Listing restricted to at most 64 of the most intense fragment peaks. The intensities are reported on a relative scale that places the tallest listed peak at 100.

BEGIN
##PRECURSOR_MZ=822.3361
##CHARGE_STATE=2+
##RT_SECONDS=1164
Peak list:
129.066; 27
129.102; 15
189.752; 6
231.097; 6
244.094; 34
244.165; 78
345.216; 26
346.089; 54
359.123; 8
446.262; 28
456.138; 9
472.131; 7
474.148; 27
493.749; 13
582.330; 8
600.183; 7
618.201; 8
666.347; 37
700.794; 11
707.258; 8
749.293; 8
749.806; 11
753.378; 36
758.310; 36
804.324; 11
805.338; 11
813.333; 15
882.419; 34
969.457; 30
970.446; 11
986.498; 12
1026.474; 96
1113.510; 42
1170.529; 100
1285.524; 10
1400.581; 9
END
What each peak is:
* 244.165 = y2 +PK
* 345.216 = y3 +T
* 446.262 = y4 +T
* 666.347 = y6 +GY
* 753.378 = y7 +S
* 882.419 = y8 +E
* 969.457 = y9 +S
* 1026.474 = y10 +G
* 1113.510 = y11 +S
* 1170.529 = y12 +G
* 1400.581 = y14 +N[+0.9840]D
* 700.794 = y14²⁺
* 758.310 = y15²⁺ +D
* 129.066 = b2 +GA
* 244.094 = b3 +D
* 359.123 = b4 +N[+0.9840]
* 474.148 = b5 +D
* 618.201 = b7 +GS
* 129.102 = y1-H2O
* 749.806 = y15-NH3²⁺
* 456.138 = b5-H2O
* 600.183 = b7-H2O
* 813.333 = prec-H2O²⁺
* 346.089 = int DN[+0.9840]D
Sequence: GADN[+0.9840]DGSGSESGYTTPK (0.99)
Mods: deamidation on N4
Elemental formula: C65H98N18O32
Intensity explained: 88%
Backbone bonds with an ion: 13 of 16
Protein match: FMR1-interacting protein NUFIP2 (NUFIP2, Q7Z417)
Taxon: Homo sapiens

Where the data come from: Taxonomy: Homo sapiens. Experimental condition: strain: U2OS; extract: His10-SUMO-2 conjugate purification (denaturing). Proteins were cut into peptides with trypsin. The technique used to fragment the peptides was HCD.